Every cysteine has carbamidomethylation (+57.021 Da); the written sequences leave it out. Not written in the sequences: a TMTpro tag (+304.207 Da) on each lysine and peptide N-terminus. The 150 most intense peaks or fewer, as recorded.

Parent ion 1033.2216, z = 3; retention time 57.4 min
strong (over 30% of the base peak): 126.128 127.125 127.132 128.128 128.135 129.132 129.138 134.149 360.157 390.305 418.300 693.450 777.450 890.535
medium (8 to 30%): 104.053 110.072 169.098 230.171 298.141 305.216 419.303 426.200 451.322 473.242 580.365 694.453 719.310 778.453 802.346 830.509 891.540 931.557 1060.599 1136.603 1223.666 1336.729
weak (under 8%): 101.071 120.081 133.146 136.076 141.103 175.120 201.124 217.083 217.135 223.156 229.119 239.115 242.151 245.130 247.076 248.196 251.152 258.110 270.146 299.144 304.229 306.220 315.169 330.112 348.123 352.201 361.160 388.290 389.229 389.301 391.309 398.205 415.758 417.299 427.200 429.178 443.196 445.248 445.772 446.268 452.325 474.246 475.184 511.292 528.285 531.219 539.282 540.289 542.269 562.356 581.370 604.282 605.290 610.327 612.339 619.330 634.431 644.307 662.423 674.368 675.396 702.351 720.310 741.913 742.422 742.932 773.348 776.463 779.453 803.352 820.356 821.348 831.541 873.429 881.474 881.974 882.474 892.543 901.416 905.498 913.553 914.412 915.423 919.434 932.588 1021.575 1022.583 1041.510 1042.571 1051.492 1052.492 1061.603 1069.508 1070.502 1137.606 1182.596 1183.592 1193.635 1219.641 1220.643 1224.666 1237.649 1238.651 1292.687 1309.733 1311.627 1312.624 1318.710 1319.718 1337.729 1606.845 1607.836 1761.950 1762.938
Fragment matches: imm. Q (101.071), imm. M (104.053), imm. H (110.072), imm. F (120.081), tag reporter (126.128), tag reporter (127.125), tag reporter (127.132), tag reporter (128.128), tag reporter (128.135), tag reporter (129.132), tag reporter (129.138), tag reporter (133.146), tag reporter (134.149), imm. Y (136.076), internal-PA-CO (141.103), internal-PA (169.098), internal-TV (201.124), internal-DT (217.083), internal-PF-CO (217.135), internal-HL-CO (223.156), internal-DL (229.119), internal-TH (239.115), internal-QL (242.151), internal-PF (245.130), internal-MD (247.076), internal-HL (251.152), internal-EQ (258.110), internal-PAE (298.141), internal-PAE isotope (299.144), intact tag (305.216), intact tag isotope (306.220), internal-MDT-H2O (330.112), internal-MDT (348.123), internal-THL (352.201), internal-PFD (360.157), internal-PFD isotope (361.160), a1 (390.305), a1 isotope (391.309), y4++ (415.758), b1 (418.300), b1 isotope (419.303), internal-PAEQ (426.200), internal-PAEQ isotope (427.200), y1 (451.322), y1 isotope (452.325), internal-PFDL (473.242), internal-PFDL isotope (474.246), internal-DLMD (475.184), internal-YETH (531.219), internal-PAEQL (539.282), internal-PAEQL isotope (540.289), y2-H2O (562.356), y2 (580.365), y2 isotope (581.370), internal-PFDLM (604.282), internal-PFDLM isotope (605.290), y7++ (612.339), a3 (634.431), b3 (662.423), y3 (693.450), y3 isotope (694.453), internal-PAEQLY (702.351), internal-PFDLMD (719.310), internal-PFDLMD isotope (720.310), b4 (777.450), b4 isotope (778.453), b4 2nd isotope (779.453), y4 (830.509), y12++ (881.474), y12++ isotope (881.974), y12++ 2nd isotope (882.474), b5 (890.535), b5 isotope (891.540), b5 2nd isotope (892.543), y5-H2O (913.553), y5 (931.557), b6 (1021.575), b6 isotope (1022.583), y6 (1060.599), y6 isotope (1061.603), b7 (1136.603), b7 isotope (1137.606), b8-H2O (1219.641), b8-H2O isotope (1220.643), y7 (1223.666), y7 isotope (1224.666), b8 (1237.649), b8 isotope (1238.651), b9-H2O (1318.710), b9-H2O isotope (1319.718), b9 (1336.729), b9 isotope (1337.729), y12 (1761.950)
First choice: IPFDLMDTVPAEQLYETHLEK
Probability: 0.99
PTMs: only the fixed ones; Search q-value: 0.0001; Species: Mus musculus; Stretches of unproven order: P2-F3, P10-L14

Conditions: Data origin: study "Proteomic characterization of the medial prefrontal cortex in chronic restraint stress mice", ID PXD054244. Sample: Mus musculus. The sample: material: medial prefrontal cortex. The sample was digested using trypsin. The mass spectrometer used for acquisition was Orbitrap Fusion Lumos.